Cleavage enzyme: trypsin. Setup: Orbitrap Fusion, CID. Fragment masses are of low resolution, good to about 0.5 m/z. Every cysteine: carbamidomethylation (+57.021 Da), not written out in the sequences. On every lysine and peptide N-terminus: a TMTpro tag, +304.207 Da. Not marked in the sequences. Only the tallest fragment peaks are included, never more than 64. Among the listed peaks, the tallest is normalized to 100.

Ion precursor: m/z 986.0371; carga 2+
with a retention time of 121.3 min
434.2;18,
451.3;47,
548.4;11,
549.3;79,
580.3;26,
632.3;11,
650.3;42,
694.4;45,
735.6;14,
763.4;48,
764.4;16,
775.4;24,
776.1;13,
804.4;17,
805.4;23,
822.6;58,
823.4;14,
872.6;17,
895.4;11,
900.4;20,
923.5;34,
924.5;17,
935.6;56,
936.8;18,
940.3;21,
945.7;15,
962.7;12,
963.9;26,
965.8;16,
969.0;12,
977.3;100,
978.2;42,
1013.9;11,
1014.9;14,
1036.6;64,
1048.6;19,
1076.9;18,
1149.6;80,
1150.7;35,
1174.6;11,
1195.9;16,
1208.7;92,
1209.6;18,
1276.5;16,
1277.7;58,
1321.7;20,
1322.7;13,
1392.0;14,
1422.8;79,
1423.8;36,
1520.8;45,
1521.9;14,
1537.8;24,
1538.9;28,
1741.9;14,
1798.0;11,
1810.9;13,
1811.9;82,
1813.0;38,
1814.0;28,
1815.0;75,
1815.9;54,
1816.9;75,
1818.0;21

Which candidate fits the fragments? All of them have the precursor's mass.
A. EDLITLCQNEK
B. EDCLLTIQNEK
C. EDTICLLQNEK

C

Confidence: 0.99
Peak identities:
| m/z | ion |
|---|---|
| 451.3 | y1 |
| 580.3 | y2 |
| 694.4 | y3 |
| 822.6 | y4 |
| 935.6 | y5 |
| 1048.6 | y6 |
| 1208.7 | y7 |
| 1321.7 | y8 |
| 1422.8 | y9 |
| 1537.8 | y10 |
| 434.2 | b1 |
| 549.3 | b2 |
| 650.3 | b3 |
| 763.4 | b4 |
| 923.5 | b5 |
| 1036.6 | b6 |
| 1149.6 | b7 |
| 1277.7 | b8 |
| 1520.8 | b10 |
| 804.4 | y4-H2O |
| 805.4 | y4-NH3 |
| 632.3 | b3-H2O |
| 895.4 | a5 |
| 977.3 | precursor-H2O++ |
| 764.4 | b4 isotope |
| 823.4 | y4 isotope |
| 924.5 | b5 isotope |
| 1150.7 | b7 isotope |
| 1209.6 | y7 isotope |
| 1322.7 | y8 isotope |
| 1423.8 | y9 isotope |
| 1521.9 | b10 isotope |
| 1538.9 | y10 isotope |